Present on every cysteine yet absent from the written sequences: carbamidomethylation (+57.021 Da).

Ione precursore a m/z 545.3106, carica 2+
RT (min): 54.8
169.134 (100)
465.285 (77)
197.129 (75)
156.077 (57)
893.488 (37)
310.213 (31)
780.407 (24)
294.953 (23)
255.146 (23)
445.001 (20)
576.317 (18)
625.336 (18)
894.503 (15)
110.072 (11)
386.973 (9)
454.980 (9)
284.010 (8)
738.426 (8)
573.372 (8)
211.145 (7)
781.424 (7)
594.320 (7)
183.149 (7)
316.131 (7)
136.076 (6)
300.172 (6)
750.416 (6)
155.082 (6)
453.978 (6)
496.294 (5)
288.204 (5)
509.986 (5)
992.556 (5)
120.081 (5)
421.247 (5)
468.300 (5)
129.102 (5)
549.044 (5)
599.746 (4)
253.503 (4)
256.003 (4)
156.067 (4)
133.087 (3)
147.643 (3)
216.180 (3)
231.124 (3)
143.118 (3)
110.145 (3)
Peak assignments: a2 (169.13), y4 (465.29), b2 (197.13), y1 (156.08), y7 (893.49), b3 (310.21), y6 (780.41), y2 (255.15), y5-H2O (576.32), b5 (625.34), Imm-H (110.07), internal PL (211.15), y5 (594.32), internal PL-CO (183.15), internal WE (316.13), internal LW (300.17), b4 (496.29), y8 (992.56), a4 (468.30)
Rank 1: PVLWEPLVH
Conf.: 0.99
Alternatives: -
Theoretical neutral mass: 1088.6019 Da; Precursor error: +4.4 ppm; Share of listed intensity explained: 72%; Bond coverage: 7 of 8

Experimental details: The sample comes from Homo sapiens. Fragmentation type: HCD.